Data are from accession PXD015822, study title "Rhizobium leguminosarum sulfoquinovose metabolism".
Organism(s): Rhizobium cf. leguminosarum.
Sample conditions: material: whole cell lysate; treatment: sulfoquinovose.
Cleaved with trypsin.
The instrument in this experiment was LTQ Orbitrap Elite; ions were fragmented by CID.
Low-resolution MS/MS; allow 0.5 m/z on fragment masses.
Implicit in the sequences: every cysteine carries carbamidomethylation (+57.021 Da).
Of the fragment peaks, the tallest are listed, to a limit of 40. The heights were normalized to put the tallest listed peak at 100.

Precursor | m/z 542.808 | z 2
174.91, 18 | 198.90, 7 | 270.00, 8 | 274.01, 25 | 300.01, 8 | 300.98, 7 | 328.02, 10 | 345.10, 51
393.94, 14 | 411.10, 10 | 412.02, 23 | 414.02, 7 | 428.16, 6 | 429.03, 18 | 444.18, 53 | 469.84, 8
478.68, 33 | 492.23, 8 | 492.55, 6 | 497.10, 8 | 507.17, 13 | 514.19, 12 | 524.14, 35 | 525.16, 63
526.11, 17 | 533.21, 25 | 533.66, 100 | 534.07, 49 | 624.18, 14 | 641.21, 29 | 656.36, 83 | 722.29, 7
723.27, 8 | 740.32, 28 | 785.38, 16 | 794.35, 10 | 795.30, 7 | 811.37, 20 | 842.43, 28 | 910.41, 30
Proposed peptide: GANGEIVVAVR
Confidence in the match: 99%
PTMs: none
Chemical formula: C46H81N15O15
Explained intensity: 82%
Measured neutral mass: 1083.601 Da
Order taken from the database: G1-A2, I6-V7
Peaks accounted for: p-18^2+ = 533.66 | y6 = 656.36 | b6-17 = 525.16 | y4 = 444.18 | y3 = 345.10 | b6-18 = 524.14 | y9^2+ = 478.68 | b10 = 910.41 | b7 = 641.21 | y8 = 842.43 | b8 = 740.32 | y2 = 274.01 | b5-17 = 412.02 | b9 = 811.37 | b5 = 429.03 | y1 = 174.91 | b6-17 iso1 = 526.11 | y7 = 785.38 | b7-17 = 624.18 | y10^2+ or a6 = 514.19 | b9-17 = 794.35 | b5-18 = 411.10 | y3-17 = 328.02 | b8-17 = 723.27 | y9-18^2+ = 469.84 | b4 = 300.01 | b8-18 = 722.29